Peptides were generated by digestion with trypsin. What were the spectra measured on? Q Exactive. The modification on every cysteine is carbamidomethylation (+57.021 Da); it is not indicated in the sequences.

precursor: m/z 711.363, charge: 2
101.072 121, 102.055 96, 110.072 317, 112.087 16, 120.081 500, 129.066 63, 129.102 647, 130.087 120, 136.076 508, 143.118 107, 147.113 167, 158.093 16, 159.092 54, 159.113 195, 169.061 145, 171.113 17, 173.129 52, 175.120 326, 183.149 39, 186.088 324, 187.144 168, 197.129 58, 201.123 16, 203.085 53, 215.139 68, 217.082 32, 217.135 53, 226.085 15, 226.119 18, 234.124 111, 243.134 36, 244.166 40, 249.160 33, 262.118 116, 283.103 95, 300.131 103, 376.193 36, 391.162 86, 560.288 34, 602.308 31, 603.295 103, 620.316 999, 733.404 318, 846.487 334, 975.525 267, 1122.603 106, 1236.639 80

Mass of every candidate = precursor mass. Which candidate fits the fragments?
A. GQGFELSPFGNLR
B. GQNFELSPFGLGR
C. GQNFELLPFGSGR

Chosen: C (GQNFELLPFGSGR).

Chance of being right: 99%
Annotated peaks: 620.316 y6, 120.081 immonium F, 846.487 y8, 175.120 y1, 186.088 b2, 733.404 y7, 975.525 y9, 169.061 b2-NH3, 101.072 immonium Q, 262.118 internal-NF, 234.124 internal-NF-CO, 1122.603 y10, 603.295 y6-NH3, 300.131 b3, 102.055 immonium E, 283.103 b3-NH3, 391.162 internal-NFE, 1236.639 y11, 215.139 internal-EL-CO, 376.193 y4, 243.134 internal-EL, 602.308 y6-H2O, 158.093 a2, 112.087 immonium R-NH3